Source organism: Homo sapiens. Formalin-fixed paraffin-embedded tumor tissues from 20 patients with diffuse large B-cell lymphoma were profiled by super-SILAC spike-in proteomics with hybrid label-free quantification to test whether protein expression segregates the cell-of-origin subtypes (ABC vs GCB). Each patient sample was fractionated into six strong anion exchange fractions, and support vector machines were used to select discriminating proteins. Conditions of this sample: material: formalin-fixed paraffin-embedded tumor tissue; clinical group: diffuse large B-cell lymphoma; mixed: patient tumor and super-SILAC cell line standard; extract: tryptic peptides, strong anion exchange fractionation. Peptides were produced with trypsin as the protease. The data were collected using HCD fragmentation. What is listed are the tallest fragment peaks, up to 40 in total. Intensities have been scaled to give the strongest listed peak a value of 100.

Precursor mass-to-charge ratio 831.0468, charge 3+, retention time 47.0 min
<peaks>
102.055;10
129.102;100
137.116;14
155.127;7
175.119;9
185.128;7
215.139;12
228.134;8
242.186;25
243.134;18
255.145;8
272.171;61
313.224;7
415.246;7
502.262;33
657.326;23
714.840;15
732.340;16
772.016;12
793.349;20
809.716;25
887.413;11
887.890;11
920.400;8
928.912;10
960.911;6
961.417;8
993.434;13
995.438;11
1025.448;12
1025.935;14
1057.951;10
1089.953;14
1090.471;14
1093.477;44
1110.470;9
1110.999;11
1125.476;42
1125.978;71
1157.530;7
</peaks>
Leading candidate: LKAEEM(+15.99)DTEDRPEASGVDTEPR (secure, 99%)
Modifications: oxidation on M6 | Chemical formula: C100H163N29O43S | Theoretical neutral mass: 2490.1180 Da | Precursor error: +0.2 ppm | Matched intensity: 65% | Bond coverage: 12 of 21
Peak identities: 102.055 = immonium E | 175.119 = y1 | 242.186 = b2 | 255.145 = y2-17 | 272.171 = y2 | 313.224 = b3 | 502.262 = y4 | 657.326 = y12(2+) | 714.840 = y13(2+) | 793.349 = y21(3+) | 809.716 = precursor-64(3+) | 887.413 = y16(2+) | 928.912 = b17-18(2+) | 960.911 = y17(2+) | 961.417 = y17(2+) 13C | 993.434 = y18-64(2+) | 995.438 = b18(2+) | 1025.448 = y18(2+) | 1089.953 = y19(2+) | 1093.477 = y20-64(2+) | 1110.470 = b20(2+) | 1125.476 = y20(2+) | 1125.978 = y20(2+) 13C | 1157.530 = y11